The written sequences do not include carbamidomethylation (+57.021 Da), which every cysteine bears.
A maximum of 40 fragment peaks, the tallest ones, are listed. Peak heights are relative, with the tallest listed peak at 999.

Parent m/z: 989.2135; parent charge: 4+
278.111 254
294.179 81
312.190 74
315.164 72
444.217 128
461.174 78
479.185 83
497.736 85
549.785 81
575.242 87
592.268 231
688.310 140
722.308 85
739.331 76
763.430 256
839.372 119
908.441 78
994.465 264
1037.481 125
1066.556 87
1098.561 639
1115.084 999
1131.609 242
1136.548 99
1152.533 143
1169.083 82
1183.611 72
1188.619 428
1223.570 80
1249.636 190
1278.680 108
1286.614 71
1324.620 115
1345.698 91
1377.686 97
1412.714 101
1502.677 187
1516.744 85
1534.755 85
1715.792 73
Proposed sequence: TKDDDIPLTWDAMPANTTSQAFPITAGTPEYTEVEK [weak, 60%]
Observed mass: 3952.825 Da
Peaks accounted for: {"PLT-H2O internal": 294.179, "PLT internal": 312.190, "y8^2+": 497.736, "b6": 688.310, "y8": 994.465, "y10": 1152.533, "y11": 1223.570, "y12": 1324.620, "b13": 1502.677, "y14-H2O": 1516.744, "y14": 1534.755}
Likely also present: NYSNIFPPSATLHLSNIPPSVVEDDLK/3 at m/z 989.84, with b2 278.111, b4 479.185, b5 592.268, b6 739.331, y10 1098.561, y13 1412.714

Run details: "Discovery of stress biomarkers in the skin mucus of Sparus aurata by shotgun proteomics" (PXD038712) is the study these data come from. The biological material was derived from Sparus aurata. Recorded for this sample: material: skin mucus; treatment: hypoxia. The peptides come from proteins digested with trypsin. Analysis was carried out on Q Exactive.